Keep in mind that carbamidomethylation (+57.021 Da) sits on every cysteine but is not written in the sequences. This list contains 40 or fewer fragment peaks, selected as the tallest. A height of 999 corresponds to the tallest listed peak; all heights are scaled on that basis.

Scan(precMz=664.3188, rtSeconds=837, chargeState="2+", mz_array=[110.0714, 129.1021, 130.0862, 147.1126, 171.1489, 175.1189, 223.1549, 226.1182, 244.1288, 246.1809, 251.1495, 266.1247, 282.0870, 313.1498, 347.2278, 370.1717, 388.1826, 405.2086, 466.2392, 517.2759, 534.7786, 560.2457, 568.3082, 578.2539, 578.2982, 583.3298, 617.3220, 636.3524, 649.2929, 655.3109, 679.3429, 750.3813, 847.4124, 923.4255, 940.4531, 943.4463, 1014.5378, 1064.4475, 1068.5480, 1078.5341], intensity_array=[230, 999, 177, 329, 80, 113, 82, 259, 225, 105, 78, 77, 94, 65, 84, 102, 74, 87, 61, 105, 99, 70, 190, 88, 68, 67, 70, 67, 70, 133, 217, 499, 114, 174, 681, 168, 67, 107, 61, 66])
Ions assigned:
147.1126: y1
246.1809: y2
347.2278: y3
578.2982: y5
679.3429: y6
750.3813: y7
940.4531: y8
1068.5480: y9
534.7786: y9++
388.1826: b4
578.2539: b5
649.2929: b6
129.1021: y1-H2O
130.0862: y1-NH3
923.4255: y8-NH3
370.1717: b4-H2O
560.2457: b5-H2O
1064.4475: b10-H2O
655.3109: prec-H2O++
244.1288: internal DK
Best candidate: GSDKW[+3.9949]ATCATVK (confidence 0.90)
Mods: oxidation to kynurenine on W5
Calculated monoisotopic mass: 1326.6238 Da
Precursor mass error: -0.6 ppm
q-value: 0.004
Stretches of unproven order: G1-D3, C8-A9

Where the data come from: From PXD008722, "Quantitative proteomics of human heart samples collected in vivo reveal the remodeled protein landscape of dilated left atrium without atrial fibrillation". The origin of the sample is Homo sapiens. The peptides result from digestion with trypsin. Spectra were acquired by HCD fragmentation; the instrument was Q Exactive.